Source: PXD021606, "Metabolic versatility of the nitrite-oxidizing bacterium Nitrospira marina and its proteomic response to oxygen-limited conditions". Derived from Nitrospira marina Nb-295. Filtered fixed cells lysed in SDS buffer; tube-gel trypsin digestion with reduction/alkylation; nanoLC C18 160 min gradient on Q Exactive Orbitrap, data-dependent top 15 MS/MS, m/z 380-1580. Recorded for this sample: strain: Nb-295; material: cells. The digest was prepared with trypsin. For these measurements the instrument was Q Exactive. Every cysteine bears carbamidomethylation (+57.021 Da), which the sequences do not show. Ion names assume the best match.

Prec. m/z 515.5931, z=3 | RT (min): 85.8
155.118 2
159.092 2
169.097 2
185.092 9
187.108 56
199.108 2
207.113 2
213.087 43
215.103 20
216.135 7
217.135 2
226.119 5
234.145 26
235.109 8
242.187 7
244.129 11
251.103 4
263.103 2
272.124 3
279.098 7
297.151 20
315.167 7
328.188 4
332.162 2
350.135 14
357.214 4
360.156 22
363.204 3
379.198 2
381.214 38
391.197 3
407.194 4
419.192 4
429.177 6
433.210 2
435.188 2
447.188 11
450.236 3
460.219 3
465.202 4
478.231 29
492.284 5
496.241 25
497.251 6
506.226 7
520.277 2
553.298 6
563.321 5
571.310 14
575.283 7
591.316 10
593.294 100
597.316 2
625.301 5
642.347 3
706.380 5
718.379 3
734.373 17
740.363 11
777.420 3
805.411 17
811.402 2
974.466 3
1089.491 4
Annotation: 234.145 (y2 +SK), 381.214 (y3 +F), 496.241 (y4 +D), 593.294 (y5 +P), 297.151 (y5^2+), 740.363 (y6 +F), 215.103 (b2 +DV), 328.188 (b3 +I), 805.411 (b7), 216.135 (y2-H2O), 363.204 (y3-H2O), 478.231 (y4-H2O), 575.283 (y5-H2O), 187.108 (a2), 777.420 (a7), 185.092 (internal-PD-CO), 207.113 (internal-FS-CO), 213.087 (internal-PD), 235.109 (internal-FS), 251.103 (internal-DY-CO), 263.103 (internal-DF), 279.098 (internal-DY), 350.135 (internal-ADY), 360.156 (internal-FPD), 407.194 (internal-DYK), 447.188 (internal-PDFS)
Peptide call: DVIADYKFPDFSK
Confidence: confident
Mods: none
Chemical formula: C73H105N15O22
Calculated mass: 1543.7559 Da
Error: +1.0 ppm
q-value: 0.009